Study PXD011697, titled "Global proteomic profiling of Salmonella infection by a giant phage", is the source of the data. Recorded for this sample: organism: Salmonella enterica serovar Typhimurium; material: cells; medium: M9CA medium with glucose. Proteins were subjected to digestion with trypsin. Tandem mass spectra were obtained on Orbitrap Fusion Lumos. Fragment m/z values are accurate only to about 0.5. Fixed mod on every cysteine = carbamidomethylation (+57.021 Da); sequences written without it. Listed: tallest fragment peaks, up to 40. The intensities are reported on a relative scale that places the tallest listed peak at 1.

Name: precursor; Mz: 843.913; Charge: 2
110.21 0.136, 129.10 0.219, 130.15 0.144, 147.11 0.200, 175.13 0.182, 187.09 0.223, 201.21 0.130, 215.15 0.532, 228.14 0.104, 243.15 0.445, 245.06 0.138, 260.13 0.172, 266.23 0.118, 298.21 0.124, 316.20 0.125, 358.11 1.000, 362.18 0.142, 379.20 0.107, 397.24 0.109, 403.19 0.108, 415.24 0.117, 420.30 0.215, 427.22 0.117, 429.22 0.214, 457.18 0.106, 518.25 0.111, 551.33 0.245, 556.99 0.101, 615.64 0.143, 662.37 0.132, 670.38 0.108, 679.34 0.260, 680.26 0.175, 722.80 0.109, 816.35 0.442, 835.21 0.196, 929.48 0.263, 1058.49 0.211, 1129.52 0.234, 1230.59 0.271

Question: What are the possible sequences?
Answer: LEDVTAELHQMCLK [very strong, 99%]

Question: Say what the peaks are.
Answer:
- 358.11: b3
- 215.15: a2
- 243.15: b2
- 816.35: y6
- 1230.59: y10
- 929.48: y7
- 679.34: y5
- 551.33: y4
- 1129.52: y9
- 129.10: y1-H2O
- 420.30: y3
- 429.22: a4
- 1058.49: y8
- 147.11: y1
- 835.21: parent-H2O^2
- 260.13: y2
- 110.21: imm H
- 662.37: y5-NH3
- 722.80: y12^2
- 403.19: y3-NH3
- 457.18: b4

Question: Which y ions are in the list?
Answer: y1, y2, y3, y4, y5, y6, y7, y8, y9, y10 and y12.

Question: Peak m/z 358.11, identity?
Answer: m/z 358.11 corresponds to b3, i.e. the first 3 residues (LED), charge 1+.